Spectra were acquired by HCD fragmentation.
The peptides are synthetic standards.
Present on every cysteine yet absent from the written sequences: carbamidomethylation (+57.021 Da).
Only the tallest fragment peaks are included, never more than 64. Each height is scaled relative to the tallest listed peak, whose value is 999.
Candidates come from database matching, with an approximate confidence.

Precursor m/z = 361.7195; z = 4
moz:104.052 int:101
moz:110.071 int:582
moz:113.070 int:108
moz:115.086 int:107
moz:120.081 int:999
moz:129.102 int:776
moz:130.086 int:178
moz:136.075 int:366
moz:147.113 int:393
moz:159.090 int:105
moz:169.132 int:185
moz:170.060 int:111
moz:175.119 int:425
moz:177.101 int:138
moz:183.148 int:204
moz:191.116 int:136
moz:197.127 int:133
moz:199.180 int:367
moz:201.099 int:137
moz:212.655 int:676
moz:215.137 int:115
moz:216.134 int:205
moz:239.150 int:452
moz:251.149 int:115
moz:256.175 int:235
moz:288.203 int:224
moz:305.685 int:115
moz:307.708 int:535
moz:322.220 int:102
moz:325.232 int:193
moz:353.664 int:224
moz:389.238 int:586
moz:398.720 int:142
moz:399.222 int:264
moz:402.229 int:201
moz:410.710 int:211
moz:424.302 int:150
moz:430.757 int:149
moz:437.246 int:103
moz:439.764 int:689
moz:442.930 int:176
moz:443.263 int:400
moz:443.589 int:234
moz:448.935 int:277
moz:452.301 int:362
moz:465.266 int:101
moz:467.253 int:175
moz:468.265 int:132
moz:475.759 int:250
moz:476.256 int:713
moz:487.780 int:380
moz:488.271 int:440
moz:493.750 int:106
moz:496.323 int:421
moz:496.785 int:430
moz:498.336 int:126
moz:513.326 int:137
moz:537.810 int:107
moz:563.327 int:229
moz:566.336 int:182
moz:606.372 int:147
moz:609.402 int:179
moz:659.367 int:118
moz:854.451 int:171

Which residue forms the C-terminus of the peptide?
Arginine (R).

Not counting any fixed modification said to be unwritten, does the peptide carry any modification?
None to report.

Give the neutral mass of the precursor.
1442.849 Da, from (m/z − 1.00728) × 4.

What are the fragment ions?
b2-NH3++: 120.08
immonium Y: 136.08
int PV-CO: 169.13
y1+: 175.12
int PV: 197.13
b2-NH3+: 239.15
b2+: 256.18
y2+: 288.20
y5++: 307.71
a3+: 325.23
y6++: 389.24
a4+: 424.30
y7-H2O++: 430.76
y7++: 439.76
y11+++: 448.94
b4+: 452.30
y8-H2O++: 487.78
y8-NH3++: 488.27
y8++: 496.79
y9-NH3++: 537.81
b5+: 566.34

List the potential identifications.
VRPVNTYARVLR, probability 0.99

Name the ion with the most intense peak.
The peak at m/z 120.081 is b2-NH3++: the first 2 residues (VR), charge 2+ after loss of ammonia.

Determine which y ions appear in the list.
y1, y2, y5, y6, y7, y8 and y11.

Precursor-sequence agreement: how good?
With a calculated m/z of 361.7190, the error comes to +1.3 ppm.